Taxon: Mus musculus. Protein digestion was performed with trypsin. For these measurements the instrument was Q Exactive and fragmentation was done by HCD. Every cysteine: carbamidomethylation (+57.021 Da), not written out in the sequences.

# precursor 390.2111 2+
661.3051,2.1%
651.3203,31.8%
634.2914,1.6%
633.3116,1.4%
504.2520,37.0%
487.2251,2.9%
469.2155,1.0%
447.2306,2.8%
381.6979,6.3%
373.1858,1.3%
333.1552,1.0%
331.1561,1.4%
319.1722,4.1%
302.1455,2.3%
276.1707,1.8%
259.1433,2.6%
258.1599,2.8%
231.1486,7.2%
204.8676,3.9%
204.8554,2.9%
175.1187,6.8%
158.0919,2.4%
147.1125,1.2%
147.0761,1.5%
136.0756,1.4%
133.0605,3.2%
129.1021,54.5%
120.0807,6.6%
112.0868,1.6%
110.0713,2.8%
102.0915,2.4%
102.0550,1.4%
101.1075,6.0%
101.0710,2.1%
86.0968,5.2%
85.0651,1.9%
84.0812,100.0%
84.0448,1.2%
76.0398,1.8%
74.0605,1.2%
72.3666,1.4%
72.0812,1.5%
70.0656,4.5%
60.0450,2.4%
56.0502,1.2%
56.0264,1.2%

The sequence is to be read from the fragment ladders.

The precursor appears at m/z 390.2111 with charge 2+; its neutral mass is 778.408 Da.

Reading the y ions from the C-terminus, with water plus a proton (19.018) as the start:
y1 175.1187: +156.1009 = R
y3 319.1722: +144.0535 = a gap that could be G + S
y4 447.2306: +128.0584 = Q
y5 504.2520: +57.0214 = G
y6 651.3203: +147.0683 = F
Delta (MH+ - last y): 128.09 = K

Combined: KFGQ{144.0535}R. These steps give only the mass of each gap.

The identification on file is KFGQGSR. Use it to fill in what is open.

- GS: calculated 144.053, observed 144.0535
Its calculated mass is 778.409 Da, and the precursor gives 778.408.

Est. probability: 99%
Assignments: y1 (175.1187) | y3 (319.1722) | y4 (447.2306) | y5 (504.2520) | y6 (651.3203) | b2 (276.1707) | y1-NH3 (158.0919) | y3-NH3 (302.1455) | y5-NH3 (487.2251) | y6-H2O (633.3116) | y6-NH3 (634.2914) | b2-H2O (258.1599) | b2-NH3 (259.1433) | a1 (101.1075) | prec-NH3++ (381.6979) | FGQ internal (333.1552) | imm. S (60.0450) | imm. Q-NH3 (84.0448) | imm. K-NH3 (84.0812) | imm. Q (101.0710) | imm. R-NH3 (112.0868) | imm. F (120.0807)